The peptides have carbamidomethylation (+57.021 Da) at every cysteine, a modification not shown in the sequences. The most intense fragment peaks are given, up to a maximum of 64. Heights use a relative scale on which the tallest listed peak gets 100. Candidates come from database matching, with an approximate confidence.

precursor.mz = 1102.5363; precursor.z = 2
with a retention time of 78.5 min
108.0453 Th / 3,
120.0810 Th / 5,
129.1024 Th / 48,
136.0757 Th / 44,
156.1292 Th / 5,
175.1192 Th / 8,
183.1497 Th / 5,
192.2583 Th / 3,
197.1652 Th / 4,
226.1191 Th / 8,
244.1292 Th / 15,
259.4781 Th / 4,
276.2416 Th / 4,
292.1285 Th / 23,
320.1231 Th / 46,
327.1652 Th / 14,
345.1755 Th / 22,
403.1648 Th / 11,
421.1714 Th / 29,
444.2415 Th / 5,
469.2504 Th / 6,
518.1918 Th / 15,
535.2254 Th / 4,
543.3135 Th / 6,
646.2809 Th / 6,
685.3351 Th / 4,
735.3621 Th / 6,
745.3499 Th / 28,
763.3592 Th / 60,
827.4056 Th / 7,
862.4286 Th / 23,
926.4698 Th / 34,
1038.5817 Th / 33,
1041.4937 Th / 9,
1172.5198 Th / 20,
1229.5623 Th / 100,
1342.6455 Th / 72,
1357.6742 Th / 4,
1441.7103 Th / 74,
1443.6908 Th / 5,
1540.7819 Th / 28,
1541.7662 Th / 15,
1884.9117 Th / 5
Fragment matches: 120.0810 (immonium F) | 136.0757 (immonium Y) | 175.1192 (y1) | 244.1292 (DK internal) | 292.1285 (a3) | 320.1231 (b3) | 327.1652 (TDK-18 internal) | 345.1755 (TDK internal) | 403.1648 (b4-18) | 421.1714 (b4) | 444.2415 (TDKV internal) | 469.2504 (y3) | 518.1918 (b5-18) | 646.2809 (b6-18) | 685.3351 (y5) | 735.3621 (a7) | 745.3499 (b7-18) | 763.3592 (b7) | 827.4056 (y7) | 862.4286 (b8) | 926.4698 (y8) | 1041.4937 (y9) | 1229.5623 (y11) | 1342.6455 (y12) | 1441.7103 (y13) | 1540.7819 (y14)
Call: [+27.9949]-AGYTDKVVIGMDVAASEFFR
Probability correct: 85%
PTMs: formylation on the N-terminus | Chemical formula: C99H150N24O31S | Theoretical neutral mass: 2203.0620 Da | Error: -1.8 ppm | Share of listed intensity explained: 80% | Bond coverage: 12 of 19 | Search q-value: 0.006 | Protein match: Alpha-enolase (ENO1, P06733) | Species: Homo sapiens | Observed mass: 2203.058 Da | Order not shown by the fragments: A1-Y3, D5-K6, G10-M11, S16-E17

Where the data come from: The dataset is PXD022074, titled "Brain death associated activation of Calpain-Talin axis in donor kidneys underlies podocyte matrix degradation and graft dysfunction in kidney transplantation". The sample analysed here came from Homo sapiens. Sample conditions: run type: fraction series; material: kidney cortex biopsy, pooled; fraction: gel slice 14. Proteins were digested with trypsin. Mass spectrometer used: Q Exactive HF.